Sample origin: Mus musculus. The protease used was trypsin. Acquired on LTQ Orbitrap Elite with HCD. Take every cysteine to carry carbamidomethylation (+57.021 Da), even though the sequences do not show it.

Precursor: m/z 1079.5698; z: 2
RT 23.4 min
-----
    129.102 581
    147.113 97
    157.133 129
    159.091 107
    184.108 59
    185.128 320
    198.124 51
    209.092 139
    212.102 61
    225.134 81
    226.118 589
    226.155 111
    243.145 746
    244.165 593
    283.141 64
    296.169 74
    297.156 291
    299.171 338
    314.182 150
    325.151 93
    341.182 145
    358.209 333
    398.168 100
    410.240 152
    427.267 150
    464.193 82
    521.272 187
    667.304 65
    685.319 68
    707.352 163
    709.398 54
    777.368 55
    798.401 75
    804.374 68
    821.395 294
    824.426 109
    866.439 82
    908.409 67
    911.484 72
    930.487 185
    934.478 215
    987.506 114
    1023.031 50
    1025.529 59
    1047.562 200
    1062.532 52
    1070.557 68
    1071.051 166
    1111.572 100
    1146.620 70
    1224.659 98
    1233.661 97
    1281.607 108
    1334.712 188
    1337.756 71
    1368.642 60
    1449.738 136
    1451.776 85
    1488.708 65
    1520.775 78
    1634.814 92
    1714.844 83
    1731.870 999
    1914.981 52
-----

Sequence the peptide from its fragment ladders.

Precursor neutral mass is 2157.125 Da (m/z 1079.5698, charge state 2+).

The y series goes from the C-terminus, and its starting value is water plus a proton (19.018):
y1 147.113: +128.095 = K
y2 244.165: +97.052 = P
y3 358.209: +114.044 = N
y4 521.272: +163.063 = Y
y5 707.352: +186.080 = W
y6 821.395: +114.043 = N
y7 934.478: +113.083 = L/I
y8 1047.562: +113.084 = L/I
y9 1146.620: +99.058 = V
y10 1233.661: +87.041 = S
y11 1334.712: +101.051 = T
y12 1449.738: +115.026 = D
y13 1520.775: +71.037 = A
y14 1634.814: +114.039 = N
y15 1731.870: +97.056 = P
MH+ - last y ion: 426.26 = a stretch of undetermined residues

Take a proton (1.007) as the start and read the b series from the N-terminus:
b2 185.128: +184.121 = a mass that would fit A + L/I
b3 299.171: +114.043 = N
b4 427.267: +128.096 = K
b? 709.398: +282.131 = a stretch of undetermined residues
b? 824.426: +115.028 = D
b? 1111.572: +287.146 = a mass that would fit M + R, or T + W
b? 1224.659: +113.087 = L/I
b? 1451.776: +227.117 = a mass that would fit L/I + N, or Q + V
b? 1914.981: +463.205 = a stretch of undetermined residues
Final b -> MH+ less water: 225.14 = a mass that would fit K + P

Putting the steps together: <gap 184.121>NKPNADTSVLLNWYNPK. This is not a full sequence. Any L could be I.

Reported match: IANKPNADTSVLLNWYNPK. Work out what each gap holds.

IA weighs 184.121, for the gap of 184.121.
The peptide's calculated mass is 2157.122 Da.

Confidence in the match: 99%
Assigned peaks: {"y1": 147.113, "y2": 244.165, "y3": 358.209, "y4": 521.272, "y5": 707.352, "y6": 821.395, "y7": 934.478, "y8": 1047.562, "y9": 1146.620, "y10": 1233.661, "y11": 1334.712, "y12": 1449.738, "y13": 1520.775, "y14": 1634.814, "y15": 1731.870, "y15++": 866.439, "y16++": 930.487, "y17++": 987.506, "y18++": 1023.031, "b2": 185.128, "b3": 299.171, "b4": 427.267, "b7": 709.398, "b8": 824.426, "b11": 1111.572, "b12": 1224.659, "b14": 1451.776, "b17": 1914.981, "y1-H2O": 129.102, "y2-H2O": 226.155, "y3-NH3": 341.182, "y6-NH3": 804.374, "y15-NH3": 1714.844, "b4-NH3": 410.240, "a2": 157.133, "precursor-H2O++": 1070.557, "precursor-NH3++": 1071.051, "internal-PN-CO": 184.108, "internal-PN": 212.102, "internal-NK": 243.145, "internal-PNA": 283.141, "internal-ANK": 314.182, "internal-PNAD": 398.168, "internal-NWY": 464.193, "W immonium": 159.091}